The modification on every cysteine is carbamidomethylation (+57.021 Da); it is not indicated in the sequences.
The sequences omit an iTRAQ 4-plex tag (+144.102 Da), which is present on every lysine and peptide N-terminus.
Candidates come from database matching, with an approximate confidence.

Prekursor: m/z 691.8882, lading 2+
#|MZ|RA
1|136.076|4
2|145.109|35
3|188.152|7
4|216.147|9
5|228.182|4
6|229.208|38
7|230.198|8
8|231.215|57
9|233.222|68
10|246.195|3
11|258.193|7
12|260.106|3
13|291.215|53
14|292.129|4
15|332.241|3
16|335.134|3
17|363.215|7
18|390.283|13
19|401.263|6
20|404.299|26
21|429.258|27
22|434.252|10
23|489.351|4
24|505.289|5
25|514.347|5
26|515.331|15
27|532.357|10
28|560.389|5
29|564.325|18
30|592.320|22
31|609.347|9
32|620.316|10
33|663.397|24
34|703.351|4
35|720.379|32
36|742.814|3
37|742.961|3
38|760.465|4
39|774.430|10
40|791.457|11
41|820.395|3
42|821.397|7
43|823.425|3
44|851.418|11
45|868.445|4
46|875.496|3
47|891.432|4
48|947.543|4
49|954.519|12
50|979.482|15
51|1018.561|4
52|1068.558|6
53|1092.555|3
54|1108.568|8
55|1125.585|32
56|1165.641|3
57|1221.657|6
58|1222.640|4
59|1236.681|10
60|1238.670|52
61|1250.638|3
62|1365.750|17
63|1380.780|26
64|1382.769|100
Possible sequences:
1) LGNYQMQLK: 0.99
Mass error: -0.9 ppm
Share of listed intensity explained: 54%
Backbone bonds with an ion: 8 of 8
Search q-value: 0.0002
Measured neutral mass: 1381.762 Da
Stretches of unproven order: none
Fragment ions:
  136.076 Imm-Y
  145.109 whole tag
  230.198 a1
  258.193 b1
  291.215 y1
  335.134 internal-GNY
  401.263 a3
  404.299 y2
  429.258 b3
  514.347 y3-H2O
  515.331 y3-NH3
  532.357 y3
  564.325 a4
  592.320 b4
  663.397 y4
  703.351 b5-NH3
  720.379 b5
  774.430 y5-NH3
  791.457 y5
  823.425 a6
  851.418 b6
  954.519 y6
  979.482 b7
  1068.558 y7
  1092.555 b8
  1125.585 y8
  1382.769 precursor
Another precursor seems to contribute: AFAADAEAVVK [z=2] - b2 363.215, y2 390.283, b3 434.252, y3 489.351, b4 505.289, y4 560.389, b5 620.316, y6 760.465, b7 820.395, y7 875.496, b8 891.432

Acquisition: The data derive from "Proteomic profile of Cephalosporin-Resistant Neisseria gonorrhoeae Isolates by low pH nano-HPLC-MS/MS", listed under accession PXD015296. The sample was taken from Neisseria gonorrhoeae. Sample details: material: cells; medium: GC agar; time: 20 h growth; extract: whole-cell lysate, tryptic peptides; itraq channels: reference strain ATCC 49226 (114) and three cephalosporin-resistant clinical isolates (115, 116, 117). Proteins were digested with trypsin. Which instrument? Q Exactive.